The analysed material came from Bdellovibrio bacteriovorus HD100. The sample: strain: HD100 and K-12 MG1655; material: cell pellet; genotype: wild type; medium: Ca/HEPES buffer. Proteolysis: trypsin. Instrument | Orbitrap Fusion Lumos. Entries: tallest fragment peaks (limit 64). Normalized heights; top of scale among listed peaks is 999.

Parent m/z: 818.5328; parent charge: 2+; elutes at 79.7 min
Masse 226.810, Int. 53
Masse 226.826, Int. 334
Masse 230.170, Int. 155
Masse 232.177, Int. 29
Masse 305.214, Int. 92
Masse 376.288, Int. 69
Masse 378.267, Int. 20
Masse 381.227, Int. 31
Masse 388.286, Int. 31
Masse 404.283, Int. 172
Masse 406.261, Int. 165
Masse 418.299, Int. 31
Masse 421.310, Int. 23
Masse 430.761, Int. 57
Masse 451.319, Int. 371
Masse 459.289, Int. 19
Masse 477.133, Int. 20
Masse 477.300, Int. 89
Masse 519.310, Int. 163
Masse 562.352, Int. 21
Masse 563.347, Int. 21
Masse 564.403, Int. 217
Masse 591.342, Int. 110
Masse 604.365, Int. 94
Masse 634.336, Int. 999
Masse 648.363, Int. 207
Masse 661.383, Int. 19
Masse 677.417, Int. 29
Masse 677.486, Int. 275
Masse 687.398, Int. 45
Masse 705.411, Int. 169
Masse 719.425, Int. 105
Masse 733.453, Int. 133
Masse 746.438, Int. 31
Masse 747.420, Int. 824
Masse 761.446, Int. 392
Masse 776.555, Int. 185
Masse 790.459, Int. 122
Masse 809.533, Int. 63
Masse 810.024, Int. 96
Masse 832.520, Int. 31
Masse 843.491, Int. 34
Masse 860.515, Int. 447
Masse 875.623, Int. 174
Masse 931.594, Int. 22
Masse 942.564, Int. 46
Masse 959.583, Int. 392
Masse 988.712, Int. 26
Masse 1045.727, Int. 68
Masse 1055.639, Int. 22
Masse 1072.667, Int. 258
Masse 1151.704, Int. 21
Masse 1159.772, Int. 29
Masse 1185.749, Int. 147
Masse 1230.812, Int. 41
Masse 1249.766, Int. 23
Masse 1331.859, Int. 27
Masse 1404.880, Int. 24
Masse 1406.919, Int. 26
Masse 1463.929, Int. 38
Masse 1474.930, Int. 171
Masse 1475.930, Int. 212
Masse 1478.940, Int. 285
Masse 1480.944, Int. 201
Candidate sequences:
  [TMTpro]-TANGIVVLIK[TMTpro] (very high, 99%)
Mods: a TMTpro tag on the N-terminus and a TMTpro tag on K10
Molecular formula: C63[13C]14H136N14[15N]4O19
Intensity explained: 47%
Bonds covered: 9 of 9
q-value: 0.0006
Source protein: Large ribosomal subunit protein bL25 (rplY, Q6MJR4)
Position in protein: 69-78
Taxon: Bdellovibrio bacteriovorus
Stretches of unproven order: none
Peak labels:
860.515,b6
761.446,b5
959.583,b7
451.319,y1
677.486,y3
1072.667,b8
564.403,y2
648.363,b4
776.555,y4
875.623,y5
406.261,b1
1185.749,b9
733.453,a5
591.342,b3
810.024,p-NH3++
305.214,whole tag
477.300,b2
1045.727,y7
809.533,p-H2O++
942.564,b7-NH3
1230.812,y9
843.491,b6-NH3
832.520,a6
1159.772,y8
988.712,y6
931.594,a7
1055.639,b8-NH3
563.347,a3
378.267,a1
459.289,b2-H2O